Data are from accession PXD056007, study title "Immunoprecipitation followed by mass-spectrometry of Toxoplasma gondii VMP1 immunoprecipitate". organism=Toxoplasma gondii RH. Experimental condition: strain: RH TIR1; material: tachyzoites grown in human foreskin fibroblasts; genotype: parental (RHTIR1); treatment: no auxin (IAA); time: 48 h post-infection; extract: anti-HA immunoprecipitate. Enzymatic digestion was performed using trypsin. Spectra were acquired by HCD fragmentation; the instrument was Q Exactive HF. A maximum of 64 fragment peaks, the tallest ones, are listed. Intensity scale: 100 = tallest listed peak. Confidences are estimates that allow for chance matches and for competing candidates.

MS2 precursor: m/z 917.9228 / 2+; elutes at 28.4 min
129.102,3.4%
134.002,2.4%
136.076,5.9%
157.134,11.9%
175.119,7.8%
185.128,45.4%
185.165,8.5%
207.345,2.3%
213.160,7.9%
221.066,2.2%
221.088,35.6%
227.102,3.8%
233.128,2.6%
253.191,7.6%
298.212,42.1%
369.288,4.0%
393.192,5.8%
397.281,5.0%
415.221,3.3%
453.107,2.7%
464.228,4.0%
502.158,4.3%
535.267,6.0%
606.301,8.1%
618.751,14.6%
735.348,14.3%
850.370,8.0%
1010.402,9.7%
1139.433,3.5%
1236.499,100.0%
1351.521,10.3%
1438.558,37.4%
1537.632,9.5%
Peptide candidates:
- ALLVSDPEC(+57.02)DEAAASMR (very strong, 99%)
Molecular formula: C74H123N21O29S2; Precursor error: +4.0 ppm; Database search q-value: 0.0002; Precursor neutral mass: 1833.831 Da; Residues the ladder does not order: A1-L2, S15-M16
Assigned peaks:
1236.50 y(11)
185.13 b(2)
298.21 b(3)
1438.56 y(13)
618.75 y(11)++
735.35 y(7)
157.13 a(2)
1351.52 y(12)
1010.40 y(9)
1537.63 y(14)
185.17 internal LV-CO
606.30 y(6)
850.37 y(8)
213.16 internal LV
175.12 y(1)
535.27 y(5)
393.19 y(3)
397.28 b(4)
502.16 internal DPEC(+57.02)
369.29 a(4)
464.23 y(4)
227.10 internal PE
1139.43 y(10)
415.22 internal LVSD